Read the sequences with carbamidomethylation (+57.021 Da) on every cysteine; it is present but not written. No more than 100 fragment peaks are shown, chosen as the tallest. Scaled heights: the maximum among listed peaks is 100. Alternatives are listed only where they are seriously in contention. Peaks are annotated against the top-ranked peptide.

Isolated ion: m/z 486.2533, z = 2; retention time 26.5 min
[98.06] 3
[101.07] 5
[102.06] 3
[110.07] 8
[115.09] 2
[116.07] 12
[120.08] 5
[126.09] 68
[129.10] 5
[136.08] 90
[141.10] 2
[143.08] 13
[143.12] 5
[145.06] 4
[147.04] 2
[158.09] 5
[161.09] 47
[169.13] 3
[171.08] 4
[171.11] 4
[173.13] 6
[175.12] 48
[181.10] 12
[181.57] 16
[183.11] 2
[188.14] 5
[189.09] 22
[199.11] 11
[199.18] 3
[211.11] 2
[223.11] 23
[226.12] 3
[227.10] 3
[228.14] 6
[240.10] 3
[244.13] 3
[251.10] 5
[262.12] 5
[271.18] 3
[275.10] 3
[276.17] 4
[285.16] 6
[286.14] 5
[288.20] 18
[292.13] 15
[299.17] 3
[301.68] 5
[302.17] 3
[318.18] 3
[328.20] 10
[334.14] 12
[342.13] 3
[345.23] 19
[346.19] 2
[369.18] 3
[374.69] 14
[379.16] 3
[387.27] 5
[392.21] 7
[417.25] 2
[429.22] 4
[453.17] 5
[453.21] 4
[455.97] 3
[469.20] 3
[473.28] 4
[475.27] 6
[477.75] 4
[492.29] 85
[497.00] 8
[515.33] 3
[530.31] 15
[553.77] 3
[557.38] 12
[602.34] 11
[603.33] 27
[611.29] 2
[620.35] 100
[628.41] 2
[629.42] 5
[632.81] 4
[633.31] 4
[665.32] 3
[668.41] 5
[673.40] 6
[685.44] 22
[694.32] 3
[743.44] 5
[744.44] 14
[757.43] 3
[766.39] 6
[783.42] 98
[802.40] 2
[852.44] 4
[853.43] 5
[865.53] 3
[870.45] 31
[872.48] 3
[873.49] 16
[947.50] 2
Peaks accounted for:
* 175.12 = y1 +R
* 345.23 = y2 +K[Acetyl]
* 492.29 = y3 +F
* 620.35 = y4 +Q
* 783.42 = y5 +Y
* 392.21 = y5++
* 870.45 = y6 +S
* 189.09 = b2 +TS
* 158.09 = y1-NH3
* 328.20 = y2-NH3
* 475.27 = y3-NH3
* 602.34 = y4-H2O
* 603.33 = y4-NH3
* 302.17 = y4-NH3++
* 766.39 = y5-NH3
* 852.44 = y6-H2O
* 853.43 = y6-NH3
* 171.08 = b2-H2O
* 334.14 = b3-H2O
* 161.09 = a2
* 223.11 = int SY-CO
* 251.10 = int SY
* 292.13 = int YQ
* 318.18 = int FK[Acetyl]
* 379.16 = int SYQ
* 101.07 = Imm-Q
* 120.08 = Imm-F
* 126.09 = Imm-K(ac)-NH3
* 136.08 = Imm-Y
* 143.12 = Imm-K(ac)
Candidate peptides:
* TSYQFK[Acetyl]R, very high
Modifications: acetylation on K6
Formula: C44H66N12O13
Theoretical neutral mass: 970.4872 Da
Error: +5.0 ppm
Cleavages seen: 6 of 6
From protein: Antiviral helicase SKI2 (SKI2, P35207)
Protein positions: 101-107
Organism: Saccharomyces cerevisiae
Measured neutral mass: 970.492 Da
Stretches of unproven order: none

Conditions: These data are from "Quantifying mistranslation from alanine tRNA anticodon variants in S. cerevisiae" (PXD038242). The origin of the sample is Saccharomyces cerevisiae. Sample conditions: material: cells; medium: medium lacking leucine and uracil. Peptides were generated by digestion with trypsin. Which instrument and fragmentation? Orbitrap Eclipse and HCD.